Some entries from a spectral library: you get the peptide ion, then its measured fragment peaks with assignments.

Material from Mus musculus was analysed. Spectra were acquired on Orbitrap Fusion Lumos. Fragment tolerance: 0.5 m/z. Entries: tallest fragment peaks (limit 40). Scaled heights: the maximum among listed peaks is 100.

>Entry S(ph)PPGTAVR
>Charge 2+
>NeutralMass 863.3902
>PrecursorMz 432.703
#peak_mz Abundance ion
129.08 44
130.05 42
136.06 64
139.04 88
147.08 34
157.08 18 y1-H2O
158.08 20 y1-NH3
167.06 36 b2-H3PO4
173.12 18
175.08 95 y1
185.16 20
187.15 33
201.13 33
209.09 18
226.15 18
236.03 17
237.12 18 a2
244.16 17
261.14 21
264.17 54 b3-H3PO4
265.09 20 b2
272.13 20
301.10 20
327.11 19
334.20 25 a3
338.18 31
343.02 20
343.99 23
345.01 24
352.22 24
353.28 19
361.03 21
365.40 17
368.34 18
374.54 22
383.50 48 p-H3PO4^2+
415.19 17
503.29 64 y5
600.39 100 y6
601.30 27 y6 13C
END
Estimated probability: 95%